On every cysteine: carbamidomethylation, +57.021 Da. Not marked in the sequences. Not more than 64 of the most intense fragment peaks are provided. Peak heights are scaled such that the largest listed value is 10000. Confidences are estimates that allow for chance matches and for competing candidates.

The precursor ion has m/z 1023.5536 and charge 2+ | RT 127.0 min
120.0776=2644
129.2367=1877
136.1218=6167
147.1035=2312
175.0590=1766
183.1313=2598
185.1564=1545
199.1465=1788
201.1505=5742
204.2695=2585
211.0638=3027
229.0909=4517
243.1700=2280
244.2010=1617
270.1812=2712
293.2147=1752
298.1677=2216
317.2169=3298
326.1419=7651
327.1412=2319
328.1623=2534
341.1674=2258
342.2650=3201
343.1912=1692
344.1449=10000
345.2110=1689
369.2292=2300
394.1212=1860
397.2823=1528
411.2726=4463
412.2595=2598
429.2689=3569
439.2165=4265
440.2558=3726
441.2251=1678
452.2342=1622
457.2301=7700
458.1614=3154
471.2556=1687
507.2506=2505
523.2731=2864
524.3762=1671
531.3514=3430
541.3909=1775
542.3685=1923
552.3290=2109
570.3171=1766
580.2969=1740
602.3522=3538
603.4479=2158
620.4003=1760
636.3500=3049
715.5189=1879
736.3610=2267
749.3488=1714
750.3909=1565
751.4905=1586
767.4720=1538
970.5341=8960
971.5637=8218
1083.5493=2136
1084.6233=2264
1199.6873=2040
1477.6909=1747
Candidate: EVDLLDYDLPSAIATLLGK
Conf.: 90%
Alternatives: -
Mods: none
Formula: C93H152N20O31
Monoisotopic mass: 2045.0932 Da
Precursor mass error: -0.3 ppm
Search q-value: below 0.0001
Residues the ladder does not order: E1-D3, D6-A14, T15-L16, L17-K19
Peak annotations: 317.2169 y3; 531.3514 y5; 344.1449 b3; 457.2301 b4; 570.3171 b5; 326.1419 b3-H2O; 439.2165 b4-H2O; 394.1212 int DYD; 440.2558 int PSAIA; 327.1412 b3-H2O iso1

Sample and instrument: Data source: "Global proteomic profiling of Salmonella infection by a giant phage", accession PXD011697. Digest: trypsin. Measured on Orbitrap Fusion Lumos.